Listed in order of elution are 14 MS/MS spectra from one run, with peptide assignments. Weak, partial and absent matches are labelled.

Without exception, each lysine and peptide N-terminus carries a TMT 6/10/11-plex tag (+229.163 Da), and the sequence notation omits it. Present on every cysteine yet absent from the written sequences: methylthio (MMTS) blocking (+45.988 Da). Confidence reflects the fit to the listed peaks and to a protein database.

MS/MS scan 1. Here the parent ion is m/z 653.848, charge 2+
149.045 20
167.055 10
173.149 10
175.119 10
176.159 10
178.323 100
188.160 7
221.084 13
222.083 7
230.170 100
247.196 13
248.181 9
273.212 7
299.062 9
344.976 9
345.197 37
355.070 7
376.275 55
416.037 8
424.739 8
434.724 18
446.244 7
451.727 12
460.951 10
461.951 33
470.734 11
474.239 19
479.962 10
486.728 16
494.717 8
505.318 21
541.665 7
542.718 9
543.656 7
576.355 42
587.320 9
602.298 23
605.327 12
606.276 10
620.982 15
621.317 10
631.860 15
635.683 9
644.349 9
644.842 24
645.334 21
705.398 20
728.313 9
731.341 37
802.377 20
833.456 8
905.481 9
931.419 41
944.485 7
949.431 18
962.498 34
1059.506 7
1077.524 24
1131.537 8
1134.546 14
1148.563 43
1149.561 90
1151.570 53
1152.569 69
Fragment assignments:
  376.275 y1
  505.318 y2
  576.355 y3
  705.398 y4
  833.456 y5
  962.498 y6
  345.197 b1
  474.239 b2
  602.298 b3
  731.341 b4
  802.377 b5
  931.419 b6
  944.485 y6-H2O
  446.244 a2
  644.842 p-H2O^2
  645.334 p-NH3^2
  230.170 intact tag
First choice: DQ[+0.9840]QEAEK
Estimated probability: 0.99
Modified residues: deamidation on Q2; Organism: Mus musculus

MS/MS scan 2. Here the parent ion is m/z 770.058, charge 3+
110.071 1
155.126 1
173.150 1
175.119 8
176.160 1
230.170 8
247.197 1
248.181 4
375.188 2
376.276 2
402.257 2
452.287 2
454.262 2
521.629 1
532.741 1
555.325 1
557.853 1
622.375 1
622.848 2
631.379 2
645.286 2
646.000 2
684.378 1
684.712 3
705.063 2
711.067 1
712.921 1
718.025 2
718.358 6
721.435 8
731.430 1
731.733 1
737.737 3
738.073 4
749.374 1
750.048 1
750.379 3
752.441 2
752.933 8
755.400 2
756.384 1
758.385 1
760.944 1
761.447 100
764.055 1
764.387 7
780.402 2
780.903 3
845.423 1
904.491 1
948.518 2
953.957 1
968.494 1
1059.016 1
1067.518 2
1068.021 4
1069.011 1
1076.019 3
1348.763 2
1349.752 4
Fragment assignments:
  175.119 y1
  402.257 y3
  749.374 y5
  375.188 y5^2
  532.741 y8^2
  452.287 b4^2
  622.848 b7^2
  780.402 b10^2
  953.957 b12^2
  1067.518 b14^2
  1059.016 b14-NH3^2
  764.055 p-H2O^3
  764.387 p-NH3^3
  230.170 intact tag
  780.903 b10^2 iso1
  1068.021 b14^2 iso1
First choice: TQSKPEDEADEW[+31.9898]ARR
Estimated probability: 0.40

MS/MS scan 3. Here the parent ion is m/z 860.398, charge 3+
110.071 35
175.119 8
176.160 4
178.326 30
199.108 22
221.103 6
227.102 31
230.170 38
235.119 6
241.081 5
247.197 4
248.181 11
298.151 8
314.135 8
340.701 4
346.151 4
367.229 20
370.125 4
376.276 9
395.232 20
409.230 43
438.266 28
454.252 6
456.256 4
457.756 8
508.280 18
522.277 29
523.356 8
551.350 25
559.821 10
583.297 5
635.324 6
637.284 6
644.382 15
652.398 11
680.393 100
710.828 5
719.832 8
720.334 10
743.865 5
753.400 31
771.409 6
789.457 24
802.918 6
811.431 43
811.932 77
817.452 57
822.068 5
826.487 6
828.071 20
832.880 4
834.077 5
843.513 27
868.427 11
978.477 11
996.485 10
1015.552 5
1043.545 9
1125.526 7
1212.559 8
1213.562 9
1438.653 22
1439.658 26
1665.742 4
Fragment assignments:
  367.229 b1
  438.266 b2
  551.350 b3
  680.393 b4
  340.701 b4^2
  817.452 b5
  409.230 b5^2
  457.756 b6^2
  1043.545 b7
  522.277 b7^2
  635.324 b9^2
  868.427 y9-H3PO4
  996.485 y10-H3PO4
  1125.526 y11-H3PO4
  1212.559 y12-H3PO4
  1438.653 y14-H3PO4
  719.832 y14-H3PO4^2
  832.880 y16-H3PO4^2
  523.356 a3
  652.398 a4
  789.457 a5
  1015.552 a7
  199.108 internal PE-CO
  227.102 internal PE
  235.119 internal HP
  314.135 internal PES
  456.256 internal GLER
  110.071 imm. H
  230.170 intact tag
  720.334 y14-H3PO4^2 iso1
  1213.562 y12-H3PO4 iso1
  1439.658 y14-H3PO4 iso1
First choice: HALEHPEPESEQNGLERPGS[+79.9663]G
Estimated probability: 0.90
Other contenders: HALEHPEPES[+79.9663]EQNGLERPGSG, 0.10
Modified residues: phosphorylation on S20; Organism: Mus musculus; Peptide ends: one end was not made by the enzyme

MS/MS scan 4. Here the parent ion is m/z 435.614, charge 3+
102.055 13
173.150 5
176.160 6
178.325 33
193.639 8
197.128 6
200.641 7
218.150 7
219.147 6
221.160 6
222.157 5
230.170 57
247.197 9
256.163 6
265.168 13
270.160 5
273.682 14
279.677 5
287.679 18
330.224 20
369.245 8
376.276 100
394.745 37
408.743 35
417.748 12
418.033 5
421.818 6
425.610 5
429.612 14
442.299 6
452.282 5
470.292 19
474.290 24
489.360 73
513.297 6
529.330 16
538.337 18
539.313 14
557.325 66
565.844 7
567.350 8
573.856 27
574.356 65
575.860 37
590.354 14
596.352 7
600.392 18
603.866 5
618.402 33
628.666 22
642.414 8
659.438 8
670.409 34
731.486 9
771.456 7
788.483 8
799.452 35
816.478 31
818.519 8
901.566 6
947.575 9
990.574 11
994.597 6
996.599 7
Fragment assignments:
  376.276 y1
  489.360 y2
  618.402 y3
  731.486 y4
  818.519 y5
  193.639 b1^2
  574.356 b3
  287.679 b3^2
  816.478 b5
  408.743 b5^2
  600.392 y3-H2O
  470.292 b2-NH3
  557.325 b3-NH3
  670.409 b4-NH3
  799.452 b5-NH3
  788.483 a5
  429.612 p-H2O^3
  230.170 intact tag
First choice: RTSLQ[+0.9840]LK
Estimated probability: 0.99
Modified residues: deamidation on Q5; Organism: Mus musculus

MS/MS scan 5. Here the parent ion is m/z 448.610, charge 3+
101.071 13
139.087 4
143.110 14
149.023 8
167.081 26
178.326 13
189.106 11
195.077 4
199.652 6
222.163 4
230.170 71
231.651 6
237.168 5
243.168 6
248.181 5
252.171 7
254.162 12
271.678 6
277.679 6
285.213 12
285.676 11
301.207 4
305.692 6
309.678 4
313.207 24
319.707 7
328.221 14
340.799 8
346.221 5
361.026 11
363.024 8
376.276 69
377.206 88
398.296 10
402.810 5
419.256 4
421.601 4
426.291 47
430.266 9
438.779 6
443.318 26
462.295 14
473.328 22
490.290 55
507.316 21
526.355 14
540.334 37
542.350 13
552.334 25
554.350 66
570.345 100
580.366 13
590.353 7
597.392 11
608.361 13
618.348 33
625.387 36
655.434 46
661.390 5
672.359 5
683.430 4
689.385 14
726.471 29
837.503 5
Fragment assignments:
  376.276 y1
  473.328 y2
  237.168 y2^2
  542.350 y3
  271.678 y3^2
  655.434 y4
  328.221 y4^2
  726.471 y5
  377.206 b1
  490.290 b2
  618.348 b3
  689.385 b4
  319.707 y4-NH3^2
  837.503 y6-NH3
  419.256 y6-NH3^2
  426.291 b2-CH4SO
  554.350 b3-CH4SO
  625.387 b4-CH4SO
  672.359 b4-NH3
  462.295 a2
  590.353 a3
  661.390 a4
  101.071 imm. Q
  230.170 intact tag
First choice: M[+15.9949]LQAIS[-18.0106]PK
Estimated probability: 0.85
Modified residues: oxidation on M1 and dehydration on S6

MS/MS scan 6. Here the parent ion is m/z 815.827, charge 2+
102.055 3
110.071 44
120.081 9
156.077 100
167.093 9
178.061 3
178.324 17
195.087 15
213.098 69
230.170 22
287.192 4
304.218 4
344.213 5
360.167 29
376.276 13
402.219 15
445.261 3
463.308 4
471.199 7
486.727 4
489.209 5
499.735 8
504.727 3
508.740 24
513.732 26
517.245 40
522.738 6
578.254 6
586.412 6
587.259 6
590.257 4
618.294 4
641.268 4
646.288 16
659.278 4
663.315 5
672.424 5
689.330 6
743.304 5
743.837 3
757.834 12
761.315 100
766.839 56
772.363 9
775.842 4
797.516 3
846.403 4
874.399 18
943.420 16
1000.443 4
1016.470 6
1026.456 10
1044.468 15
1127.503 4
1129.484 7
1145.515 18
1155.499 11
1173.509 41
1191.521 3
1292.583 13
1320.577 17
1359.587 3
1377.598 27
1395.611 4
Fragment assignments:
  156.077 y1
  213.098 y2
  360.167 y3
  489.209 y4
  590.257 y5
  287.192 b1
  402.219 b2
  517.245 b3
  646.288 b4
  761.315 b5
  874.399 b6
  195.087 y2-H2O
  471.199 y4-H2O
  659.278 y6-H3PO4
  772.363 y7-H3PO4
  743.304 b5-H2O
  943.420 b7-H3PO4
  1044.468 b8-H3PO4
  1173.509 b9-H3PO4
  1320.577 b10-H3PO4
  1377.598 b11-H3PO4
  618.294 a4
  846.403 a6
  766.839 p-H3PO4^2
  102.055 imm. E
  110.071 imm. H
  120.081 imm. F
  230.170 intact tag
First choice: GDDEDIS[+79.9663]TEFGH
Estimated probability: 0.95
Modified residues: phosphorylation on S7; Organism: Mus musculus; Peptide ends: one end was not made by the enzyme

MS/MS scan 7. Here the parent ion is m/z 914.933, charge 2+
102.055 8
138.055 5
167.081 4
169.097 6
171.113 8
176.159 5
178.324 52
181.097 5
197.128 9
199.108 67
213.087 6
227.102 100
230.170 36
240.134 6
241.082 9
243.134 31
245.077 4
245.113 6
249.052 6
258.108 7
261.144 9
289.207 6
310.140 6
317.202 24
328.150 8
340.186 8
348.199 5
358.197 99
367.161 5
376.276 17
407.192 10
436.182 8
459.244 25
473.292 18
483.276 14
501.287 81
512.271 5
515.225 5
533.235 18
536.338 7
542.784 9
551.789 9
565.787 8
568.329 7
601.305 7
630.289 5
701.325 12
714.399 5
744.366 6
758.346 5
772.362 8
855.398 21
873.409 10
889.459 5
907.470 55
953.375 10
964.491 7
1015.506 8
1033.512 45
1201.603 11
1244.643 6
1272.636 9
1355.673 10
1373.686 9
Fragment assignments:
  261.144 y2
  358.197 y3
  459.244 y4
  317.202 b1
  501.287 b3
  907.470 b7
  964.491 b8
  243.134 y2-H2O
  340.186 y3-H2O
  512.271 y5-H2O
  483.276 b3-H2O
  889.459 b7-H2O
  1033.512 b9-H3PO4
  1201.603 b11-H3PO4
  1272.636 b12-H3PO4
  1373.686 b13-H3PO4
  289.207 a1
  473.292 a3
  169.097 internal PA
  171.113 internal TP-CO
  181.097 internal TP-H2O
  199.108 internal TP
  213.087 internal PD
  227.102 internal PE
  240.134 internal PAA
  310.140 internal PPD
  328.150 internal TPE
  367.161 internal PPDG
  407.192 internal PPPD
  102.055 imm. E
  230.170 intact tag
First choice: SPSPPPDGS[+79.9663]PAATPEI
Estimated probability: 0.98
Modified residues: phosphorylation on S9; Organism: Mus musculus; Peptide ends: one end was not made by the enzyme

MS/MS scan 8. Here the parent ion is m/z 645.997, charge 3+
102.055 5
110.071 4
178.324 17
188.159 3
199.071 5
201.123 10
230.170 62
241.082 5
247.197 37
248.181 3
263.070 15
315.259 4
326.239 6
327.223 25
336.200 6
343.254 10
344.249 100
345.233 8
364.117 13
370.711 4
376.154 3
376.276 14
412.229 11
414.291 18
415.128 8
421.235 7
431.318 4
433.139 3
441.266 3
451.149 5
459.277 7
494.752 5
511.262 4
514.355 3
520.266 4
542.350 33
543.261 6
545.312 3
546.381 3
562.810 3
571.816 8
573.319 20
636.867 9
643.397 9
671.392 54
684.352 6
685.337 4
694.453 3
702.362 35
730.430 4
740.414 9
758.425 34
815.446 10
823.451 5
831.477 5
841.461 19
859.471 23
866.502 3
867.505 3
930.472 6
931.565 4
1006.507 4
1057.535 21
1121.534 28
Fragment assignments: no assignments
First choice: no reliable match

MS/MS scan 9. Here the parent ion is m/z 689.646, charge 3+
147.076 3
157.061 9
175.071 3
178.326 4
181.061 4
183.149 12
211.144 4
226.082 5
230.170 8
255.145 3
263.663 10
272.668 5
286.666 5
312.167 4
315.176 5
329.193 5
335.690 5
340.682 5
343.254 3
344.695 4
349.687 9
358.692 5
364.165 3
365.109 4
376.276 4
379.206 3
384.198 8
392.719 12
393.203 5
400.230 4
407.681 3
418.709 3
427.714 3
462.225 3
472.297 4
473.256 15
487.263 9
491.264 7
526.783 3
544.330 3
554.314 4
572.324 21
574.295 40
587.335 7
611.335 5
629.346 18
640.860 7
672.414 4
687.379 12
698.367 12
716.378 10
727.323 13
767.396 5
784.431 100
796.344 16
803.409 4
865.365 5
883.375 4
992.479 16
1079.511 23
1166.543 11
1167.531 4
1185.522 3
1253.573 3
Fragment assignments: no assignments
First choice: unknown

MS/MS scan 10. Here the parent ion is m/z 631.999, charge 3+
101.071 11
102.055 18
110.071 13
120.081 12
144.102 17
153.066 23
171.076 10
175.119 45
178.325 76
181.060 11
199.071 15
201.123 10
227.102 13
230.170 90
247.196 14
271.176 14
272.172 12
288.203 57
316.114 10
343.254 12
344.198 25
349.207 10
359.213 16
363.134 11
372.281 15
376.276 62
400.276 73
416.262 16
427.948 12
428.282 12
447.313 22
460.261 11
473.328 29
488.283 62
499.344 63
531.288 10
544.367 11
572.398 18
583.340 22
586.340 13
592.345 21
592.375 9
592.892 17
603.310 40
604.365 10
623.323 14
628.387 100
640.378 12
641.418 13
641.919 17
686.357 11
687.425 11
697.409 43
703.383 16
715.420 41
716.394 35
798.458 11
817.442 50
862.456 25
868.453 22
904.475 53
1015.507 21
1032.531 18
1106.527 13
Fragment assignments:
  175.119 y1
  288.203 y2
  416.262 y4
  531.288 y5
  344.198 y6^2
  359.213 b1
  703.383 b5
  271.176 y2-NH3
  798.458 b6-H2O
  101.071 imm. Q
  102.055 imm. E
  230.170 intact tag
First choice: EVTGSIQLCRDAGIR as its M+1 isotope
Estimated probability: 0.75
Other contenders: EVTGSIQ[+0.9840]LCRDAGIR, 0.10
Organism: Mus musculus

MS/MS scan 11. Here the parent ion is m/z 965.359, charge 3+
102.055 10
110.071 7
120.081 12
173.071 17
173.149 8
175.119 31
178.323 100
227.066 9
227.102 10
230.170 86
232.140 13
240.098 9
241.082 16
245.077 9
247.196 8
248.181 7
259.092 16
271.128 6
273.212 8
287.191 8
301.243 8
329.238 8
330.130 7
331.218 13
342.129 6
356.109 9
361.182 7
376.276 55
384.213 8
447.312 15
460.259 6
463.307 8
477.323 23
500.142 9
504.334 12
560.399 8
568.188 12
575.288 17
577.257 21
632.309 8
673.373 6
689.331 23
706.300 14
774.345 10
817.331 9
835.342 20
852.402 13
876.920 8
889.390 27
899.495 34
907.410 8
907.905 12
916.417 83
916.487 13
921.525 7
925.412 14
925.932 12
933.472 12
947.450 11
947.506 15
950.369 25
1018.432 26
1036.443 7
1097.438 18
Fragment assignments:
  175.119 y1
  232.140 y2
  361.182 y3
  577.257 y5
  706.300 y6
  835.342 y7
  950.369 y8
  1097.438 y9
  817.331 y7-H2O
  102.055 imm. E
  120.081 imm. F
  230.170 intact tag
First choice: T[+79.9663]EDGGWEWS[+79.9663]DDEFDEESEEGR as its M+1 isotope
Estimated probability: 0.70
Other contenders: TEDGGWEWS[+79.9663]DDEFDEES[+79.9663]EEGR as its M+1 isotope, 0.15

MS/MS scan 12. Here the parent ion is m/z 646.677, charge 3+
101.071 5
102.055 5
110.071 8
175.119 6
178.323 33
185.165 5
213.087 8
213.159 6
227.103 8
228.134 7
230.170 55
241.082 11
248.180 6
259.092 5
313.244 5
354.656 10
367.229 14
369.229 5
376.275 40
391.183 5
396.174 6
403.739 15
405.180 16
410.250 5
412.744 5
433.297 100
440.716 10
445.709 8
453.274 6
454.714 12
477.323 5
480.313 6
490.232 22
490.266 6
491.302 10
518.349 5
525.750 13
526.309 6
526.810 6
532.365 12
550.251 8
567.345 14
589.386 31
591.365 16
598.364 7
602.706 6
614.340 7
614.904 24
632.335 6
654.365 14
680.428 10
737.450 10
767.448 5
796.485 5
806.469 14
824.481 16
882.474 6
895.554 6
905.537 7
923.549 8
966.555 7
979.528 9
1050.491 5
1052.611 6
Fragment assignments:
  376.275 y1
  433.297 y2
  532.365 y3
  589.386 y4
  367.229 b1
  480.313 b2
  567.345 b3
  680.428 b4
  737.450 b5
  369.229 b5^2
  824.481 b6
  412.744 b6^2
  923.549 b7
  526.309 b8^2
  806.469 b6-H2O
  403.739 b6-H2O^2
  905.537 b7-H2O
  453.274 b7-H2O^2
  796.485 a6
  895.554 a7
  228.134 internal VQ
  101.071 imm. Q
  110.071 imm. H
  230.170 intact tag
  526.810 b8^2 iso1
First choice: HLSLGSVQM[+15.9949]CGVGK as its M+2 isotope
Estimated probability: 0.95
Modified residues: oxidation on M9; Organism: Mus musculus

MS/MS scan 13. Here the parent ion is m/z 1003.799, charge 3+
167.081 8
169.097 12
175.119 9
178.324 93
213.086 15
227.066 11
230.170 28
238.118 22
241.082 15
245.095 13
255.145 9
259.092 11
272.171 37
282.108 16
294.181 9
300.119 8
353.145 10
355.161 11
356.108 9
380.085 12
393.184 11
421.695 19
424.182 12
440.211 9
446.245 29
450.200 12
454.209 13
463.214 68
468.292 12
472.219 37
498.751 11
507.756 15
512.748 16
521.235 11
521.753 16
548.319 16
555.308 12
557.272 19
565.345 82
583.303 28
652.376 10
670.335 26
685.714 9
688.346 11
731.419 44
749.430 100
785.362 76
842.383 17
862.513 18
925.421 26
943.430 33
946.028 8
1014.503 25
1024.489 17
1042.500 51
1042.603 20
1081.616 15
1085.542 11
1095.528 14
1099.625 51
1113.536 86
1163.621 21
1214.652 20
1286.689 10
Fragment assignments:
  175.119 y1
  272.171 y2
  468.292 y4
  565.345 y5
  652.376 y6
  749.430 y7
  862.513 y8
  1163.621 y11
  446.245 b2
  583.303 b3
  670.335 b4
  785.362 b5
  393.184 b5^2
  842.383 b6
  421.695 b6^2
  943.430 b7
  472.219 b7^2
  1042.500 b8
  521.753 b8^2
  1113.536 b9
  557.272 b9^2
  255.145 y2-NH3
  548.319 y5-NH3
  731.419 y7-H2O
  1042.603 y10-CH4SO
  1099.625 y11-CH4SO
  1214.652 y12-CH4SO
  925.421 b7-H2O
  463.214 b7-H2O^2
  1024.489 b8-H2O
  512.748 b8-H2O^2
  1095.528 b9-H2O
  555.308 a3
  1014.503 a8
  1085.542 a9
  169.097 internal AP
  213.086 internal PD
  245.095 internal PM[+15.9949]
  294.181 internal PPV
  355.161 internal PAAD
  380.085 internal PDS[+79.9663]
  230.170 intact tag
First choice: SEHSN[+0.9840]GTVAPDS[+79.9663]PAADGPM[+15.9949]LPSPPVPR
Estimated probability: 0.90
Modified residues: deamidation on N5, phosphorylation on S12 and oxidation on M19; Organism: Mus musculus

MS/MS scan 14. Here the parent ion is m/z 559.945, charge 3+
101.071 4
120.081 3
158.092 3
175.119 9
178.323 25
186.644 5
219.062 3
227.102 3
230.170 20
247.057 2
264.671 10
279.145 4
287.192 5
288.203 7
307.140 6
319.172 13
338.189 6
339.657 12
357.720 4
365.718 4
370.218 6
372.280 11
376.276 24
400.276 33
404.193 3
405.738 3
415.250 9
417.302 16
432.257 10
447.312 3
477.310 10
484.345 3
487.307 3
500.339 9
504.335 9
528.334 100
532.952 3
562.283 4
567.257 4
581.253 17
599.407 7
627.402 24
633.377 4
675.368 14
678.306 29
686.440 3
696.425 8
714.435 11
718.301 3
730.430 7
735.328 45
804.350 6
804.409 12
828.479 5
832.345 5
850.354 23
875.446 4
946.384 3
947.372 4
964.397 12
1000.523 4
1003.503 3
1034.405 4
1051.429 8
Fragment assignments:
  175.119 y1
  319.172 y3
  432.257 y4
  581.253 y5
  678.306 y6
  339.657 y6^2
  735.328 y7
  850.354 y8
  964.397 y9
  1051.429 y10
  287.192 b1
  400.276 b2
  528.334 b3
  627.402 b4
  714.435 b5
  828.479 b6
  1000.523 b8
  158.092 y1-NH3
  718.301 y7-NH3
  832.345 y8-H2O
  946.384 y9-H2O
  947.372 y9-NH3
  1034.405 y10-NH3
  696.425 b5-H2O
  372.280 a2
  500.339 a3
  599.407 a4
  686.440 a5
  219.062 internal PC-CO
  247.057 internal PC
  101.071 imm. Q
  230.170 intact tag
First choice: GIQVSNN[+0.9840]GPCLGSR
Estimated probability: 0.99
Modified residues: deamidation on N7; Organism: Mus musculus

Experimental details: The sample material stems from Mus musculus. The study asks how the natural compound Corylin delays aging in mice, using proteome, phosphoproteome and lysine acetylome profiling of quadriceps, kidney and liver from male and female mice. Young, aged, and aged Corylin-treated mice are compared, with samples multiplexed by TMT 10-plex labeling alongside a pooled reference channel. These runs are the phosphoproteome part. Sample details: strain: C57BL/6J; material: quadriceps muscle; extract: TiO2 phosphopeptide enrichment (acetyl-lysine flow-through); sex: male; mixed groups: young, aged, aged + Corylin, pooled reference. Proteolysis was carried out with trypsin. These spectra were measured on Orbitrap Fusion Lumos.